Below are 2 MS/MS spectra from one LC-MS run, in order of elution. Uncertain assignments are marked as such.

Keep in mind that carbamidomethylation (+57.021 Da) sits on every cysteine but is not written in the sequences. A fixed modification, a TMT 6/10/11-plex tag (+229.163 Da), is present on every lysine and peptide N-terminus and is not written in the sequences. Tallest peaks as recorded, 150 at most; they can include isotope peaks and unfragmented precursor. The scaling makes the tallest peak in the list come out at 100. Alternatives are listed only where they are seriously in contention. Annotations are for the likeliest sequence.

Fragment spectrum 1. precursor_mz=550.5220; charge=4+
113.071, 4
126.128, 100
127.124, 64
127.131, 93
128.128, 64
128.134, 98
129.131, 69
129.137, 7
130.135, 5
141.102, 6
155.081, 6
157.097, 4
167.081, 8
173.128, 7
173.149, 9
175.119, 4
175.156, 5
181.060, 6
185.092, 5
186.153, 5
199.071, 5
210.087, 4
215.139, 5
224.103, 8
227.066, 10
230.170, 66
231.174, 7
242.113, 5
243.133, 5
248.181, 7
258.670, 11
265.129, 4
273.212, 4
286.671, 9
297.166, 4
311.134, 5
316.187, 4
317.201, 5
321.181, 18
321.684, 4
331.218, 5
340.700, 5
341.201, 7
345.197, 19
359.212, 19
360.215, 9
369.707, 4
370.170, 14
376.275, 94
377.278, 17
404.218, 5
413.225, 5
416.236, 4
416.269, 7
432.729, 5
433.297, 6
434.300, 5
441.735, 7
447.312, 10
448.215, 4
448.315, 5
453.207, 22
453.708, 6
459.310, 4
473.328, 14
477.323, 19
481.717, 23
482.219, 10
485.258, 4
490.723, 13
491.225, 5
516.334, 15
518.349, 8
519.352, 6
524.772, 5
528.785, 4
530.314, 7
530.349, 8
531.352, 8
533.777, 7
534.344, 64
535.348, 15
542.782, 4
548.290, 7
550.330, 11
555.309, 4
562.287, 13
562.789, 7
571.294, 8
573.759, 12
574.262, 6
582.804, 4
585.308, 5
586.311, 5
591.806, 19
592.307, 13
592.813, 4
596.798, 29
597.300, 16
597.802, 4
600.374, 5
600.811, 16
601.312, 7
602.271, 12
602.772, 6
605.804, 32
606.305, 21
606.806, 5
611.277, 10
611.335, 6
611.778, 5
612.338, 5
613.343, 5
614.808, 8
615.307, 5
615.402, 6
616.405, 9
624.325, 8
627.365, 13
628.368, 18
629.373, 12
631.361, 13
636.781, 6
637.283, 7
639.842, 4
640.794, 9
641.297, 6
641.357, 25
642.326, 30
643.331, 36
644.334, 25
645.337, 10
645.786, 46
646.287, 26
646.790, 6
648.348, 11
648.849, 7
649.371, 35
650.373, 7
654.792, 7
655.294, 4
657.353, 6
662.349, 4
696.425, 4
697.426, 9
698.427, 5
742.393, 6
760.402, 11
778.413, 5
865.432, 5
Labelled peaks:
376.28  y1
477.32  y2
534.34  y3
649.37  y4
778.41  y5
345.20  b1
416.24  b2
286.67  b3++
370.17  b4++
490.72  b7++
611.28  b10++
654.79  b11++
459.31  y2-H2O
516.33  y3-H2O
258.67  y3-H2O++
631.36  y4-H2O
316.19  y4-H2O++
760.40  y5-H2O
555.31  b3-NH3
641.36  b4-H3PO4
321.18  b4-H3PO4++
369.71  b5-H3PO4++
413.23  b6-H3PO4++
453.21  b6-H2O++
441.74  b7-H3PO4++
481.72  b7-H2O++
533.78  b9-H3PO4++
573.76  b9-H2O++
562.29  b10-H3PO4++
602.27  b10-H2O++
605.80  b11-H3PO4++
645.79  b11-H2O++
662.35  b12-H3PO4++
317.20  a1
155.08  internal GP
157.10  internal PS-CO
167.08  internal PS-H2O
185.09  internal PS
215.14  internal LE-CO
224.10  internal PSG-H2O
242.11  internal PSG
243.13  internal LE
230.17  intact tag
126.13  reporter ion
127.12  reporter ion
127.13  reporter ion
128.13  reporter ion
128.13  reporter ion
129.13  reporter ion
129.14  reporter ion
130.14  reporter ion
231.17  intact tag M+1
321.68  b4-H3PO4++ M+1
377.28  y1 M+1
453.71  b6-H2O++ M+1
482.22  b7-H2O++ M+1
491.23  b7++ M+1
535.35  y3 M+1
562.79  b10-H3PO4++ M+1
574.26  b9-H2O++ M+1
602.77  b10-H2O++ M+1
606.31  b11-H3PO4++ M+1
606.81  b11-H3PO4++ M+2
611.78  b10++ M+1
646.29  b11-H2O++ M+1
646.79  b11-H2O++ M+2
650.37  y4 M+1
655.29  b11++ M+1
Call: DARS[+79.9663]PSGPSGSLEN[+0.9840]GTK
Certainty: 0.90
Taxon: Homo sapiens

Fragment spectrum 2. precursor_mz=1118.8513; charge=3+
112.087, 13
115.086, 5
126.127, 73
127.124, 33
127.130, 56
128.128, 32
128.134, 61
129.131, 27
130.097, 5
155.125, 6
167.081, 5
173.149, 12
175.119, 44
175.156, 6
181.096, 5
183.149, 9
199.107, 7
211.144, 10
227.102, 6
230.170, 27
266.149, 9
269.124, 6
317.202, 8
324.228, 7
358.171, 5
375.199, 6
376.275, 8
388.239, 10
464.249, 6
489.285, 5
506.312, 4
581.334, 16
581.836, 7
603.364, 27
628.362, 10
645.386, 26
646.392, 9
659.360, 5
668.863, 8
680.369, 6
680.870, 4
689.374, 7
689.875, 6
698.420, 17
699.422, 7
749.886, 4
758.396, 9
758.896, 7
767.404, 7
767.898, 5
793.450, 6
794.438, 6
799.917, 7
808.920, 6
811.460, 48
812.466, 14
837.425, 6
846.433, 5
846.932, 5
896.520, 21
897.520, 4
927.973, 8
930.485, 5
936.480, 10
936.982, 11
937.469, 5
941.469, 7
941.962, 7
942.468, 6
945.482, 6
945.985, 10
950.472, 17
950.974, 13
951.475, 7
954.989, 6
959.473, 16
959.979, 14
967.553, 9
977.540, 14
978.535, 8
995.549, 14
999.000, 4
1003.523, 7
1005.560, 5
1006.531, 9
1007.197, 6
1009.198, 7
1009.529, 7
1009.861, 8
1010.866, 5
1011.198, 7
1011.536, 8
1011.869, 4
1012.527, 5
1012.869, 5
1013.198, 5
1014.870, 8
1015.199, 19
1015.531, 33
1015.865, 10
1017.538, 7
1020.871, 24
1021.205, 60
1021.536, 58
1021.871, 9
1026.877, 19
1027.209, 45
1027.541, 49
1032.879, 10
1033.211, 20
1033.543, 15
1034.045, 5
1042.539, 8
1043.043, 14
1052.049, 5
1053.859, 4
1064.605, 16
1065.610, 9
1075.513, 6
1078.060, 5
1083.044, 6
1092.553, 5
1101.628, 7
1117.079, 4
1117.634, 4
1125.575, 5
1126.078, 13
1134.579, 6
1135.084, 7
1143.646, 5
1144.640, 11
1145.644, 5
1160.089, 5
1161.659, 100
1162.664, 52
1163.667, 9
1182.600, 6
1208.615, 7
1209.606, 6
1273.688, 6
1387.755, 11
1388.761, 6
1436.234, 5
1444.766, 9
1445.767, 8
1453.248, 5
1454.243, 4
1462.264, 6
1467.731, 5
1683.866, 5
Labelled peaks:
175.12  y1
375.20  y3
698.42  y6
896.52  y8
967.55  y9
1064.61  y10
1161.66  y11
581.33  y11++
1387.76  y13
1444.77  y14
317.20  b1
388.24  b2
489.29  b3
645.39  b4
358.17  y3-NH3
1143.65  y11-H2O
1144.64  y11-NH3
1273.69  y12-NH3
628.36  b4-NH3
811.46  b6-H3PO4
995.55  b8-H3PO4
1075.51  b8-H2O
689.37  b11-H3PO4++
266.15  internal PPA
324.23  internal PLL
464.25  internal PPAPT
112.09  imm. R-NH3
230.17  intact tag
126.13  reporter ion
127.12  reporter ion
127.13  reporter ion
128.13  reporter ion
128.13  reporter ion
129.13  reporter ion
581.84  y11++ M+1
646.39  b4 M+1
689.88  b11-H3PO4++ M+1
699.42  y6 M+1
812.47  b6-H3PO4 M+1
897.52  y8 M+1
1065.61  y10 M+1
1145.64  y11-NH3 M+1
1162.66  y11 M+1
1163.67  y11 M+2
1388.76  y13 M+1
1445.77  y14 M+1
Call: SATRPS[+79.9663]PSPERSS[+79.9663]T[+79.9663]GPEPPAPTPLLAER
Certainty: 0.15
Could also be: SATRPS[+79.9663]PSPERS[+79.9663]ST[+79.9663]GPEPPAPTPLLAER, 0.15; SATRPS[+79.9663]PSPERS[+79.9663]S[+79.9663]TGPEPPAPTPLLAER, 0.10; SATRPS[+79.9663]PS[+79.9663]PERS[+79.9663]STGPEPPAPTPLLAER, 0.10; something unlisted, 0.50
Positional isomers that this scan does not fully resolve.

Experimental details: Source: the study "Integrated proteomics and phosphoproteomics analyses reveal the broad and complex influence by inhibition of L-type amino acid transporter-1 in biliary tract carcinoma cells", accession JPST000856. This one is from Homo sapiens. The sample: strain: HuCCT1; material: biliary tract cancer cells; extract: IMAC phosphopeptide enrichment. The sample was digested using trypsin. The measurements were made on Q Exactive.